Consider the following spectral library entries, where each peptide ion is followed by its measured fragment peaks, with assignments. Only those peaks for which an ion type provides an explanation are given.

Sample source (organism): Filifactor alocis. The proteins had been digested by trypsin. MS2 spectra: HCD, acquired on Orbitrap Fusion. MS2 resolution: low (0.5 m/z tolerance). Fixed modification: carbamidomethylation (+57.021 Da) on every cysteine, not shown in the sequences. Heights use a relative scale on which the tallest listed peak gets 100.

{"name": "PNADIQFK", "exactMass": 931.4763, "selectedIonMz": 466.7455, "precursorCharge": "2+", "ms2": [[147.12,37,"y_1"],[184.11,30,"a_2"],[194.99,6,"b_2-NH3"],[212.10,73,"b_2"],[276.06,14,"y_2-H2O"],[283.10,16,"b_3"],[294.16,52,"y_2"],[381.11,30,"b_4-NH3"],[398.13,33,"b_4"],[399.12,5,"b_4 isotope"],[404.17,13,"y_3-H2O"],[405.22,24,"y_3-NH3"],[422.17,32,"y_3"],[511.20,14,"b_5"],[535.27,53,"y_4"],[536.30,15,"y_4 isotope"],[639.37,9,"b_6"],[650.38,27,"y_5"],[721.30,72,"y_6"],[722.28,29,"y_6 isotope"],[835.29,100,"y_7"],[836.28,53,"y_7 isotope"]]}
ID confidence: 0.99

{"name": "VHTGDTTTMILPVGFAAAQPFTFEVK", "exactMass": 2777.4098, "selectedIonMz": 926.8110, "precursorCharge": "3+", "ms2": [[246.16,8,"y_2"],[522.33,9,"y_4"],[529.23,8,"b_10²⁺"],[623.36,12,"y_5"],[634.66,25,"b_12²⁺"],[786.18,21,"b_15²⁺"],[805.06,18,"y_15²⁺"],[813.15,8,"b_8"],[867.36,100,"y_7"],[868.38,54,"y_7 isotope"],[892.43,8,"b_18²⁺"],[944.29,34,"b_9"],[945.24,13,"b_9 isotope"],[977.46,10,"y_8-H2O"],[978.51,28,"y_8-NH3"],[979.45,12,"y_8-NH3 isotope"],[995.56,20,"y_8"],[996.55,10,"y_8 isotope"],[1039.33,12,"b_10-H2O"],[1057.34,72,"b_10"],[1058.30,30,"b_10 isotope"],[1066.52,35,"y_9"],[1067.47,15,"y_9 isotope"],[1137.50,47,"y_10"],[1138.60,25,"y_10 isotope"],[1170.39,82,"b_11"],[1171.43,64,"b_11 isotope"],[1208.48,25,"y_11"],[1209.53,9,"y_11 isotope"],[1355.56,10,"y_12"],[1608.75,23,"y_15"],[1609.66,20,"y_15 isotope"]]}
ID confidence: 0.99

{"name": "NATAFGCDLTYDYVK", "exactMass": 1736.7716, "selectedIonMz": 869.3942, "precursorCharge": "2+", "ms2": [[147.04,12,"y_1"],[158.09,25,"a_2"],[186.04,35,"b_2"],[269.09,42,"b_3-H2O"],[287.21,11,"b_3"],[340.08,26,"b_4-H2O"],[358.08,10,"b_4"],[409.33,10,"y_3"],[487.27,6,"b_5-H2O"],[505.28,8,"b_5"],[524.32,19,"y_4"],[617.29,6,"y_10²⁺"],[690.95,15,"y_11²⁺"],[788.31,13,"y_6"],[860.24,22,"precursor-H2O²⁺"],[901.32,8,"y_7"],[933.36,7,"b_9-NH3"],[950.40,5,"b_9"],[1016.42,18,"y_8"],[1017.43,7,"y_8 isotope"],[1176.42,15,"y_9"],[1177.41,8,"y_9 isotope"],[1233.37,100,"y_10"],[1234.48,37,"y_10 isotope"],[1380.50,67,"y_11"],[1381.47,53,"y_11 isotope"],[1451.49,30,"y_12"],[1452.51,16,"y_12 isotope"],[1552.47,19,"y_13"],[1553.67,6,"y_13 isotope"]]}
ID confidence: 0.99

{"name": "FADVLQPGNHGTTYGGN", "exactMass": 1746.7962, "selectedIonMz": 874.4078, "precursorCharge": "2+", "ms2": [[219.08,33,"b_2"],[247.09,16,"y_3"],[334.04,38,"b_3"],[405.14,25,"a_4"],[433.21,20,"b_4"],[518.34,9,"a_5"],[537.80,8,"y_11²⁺"],[546.15,19,"b_5"],[669.36,8,"y_7"],[674.30,7,"b_6"],[756.31,11,"y_15-H2O²⁺"],[806.33,12,"y_8"],[1057.37,47,"y_11-NH3"],[1058.26,19,"y_11-NH3 isotope"],[1074.37,100,"y_11"],[1075.31,38,"y_11 isotope"],[1184.43,16,"y_12-H2O"],[1315.44,10,"y_13"],[1316.63,6,"y_13 isotope"],[1529.61,8,"y_15"],[1530.53,8,"y_15 isotope"]]}
ID confidence: 0.99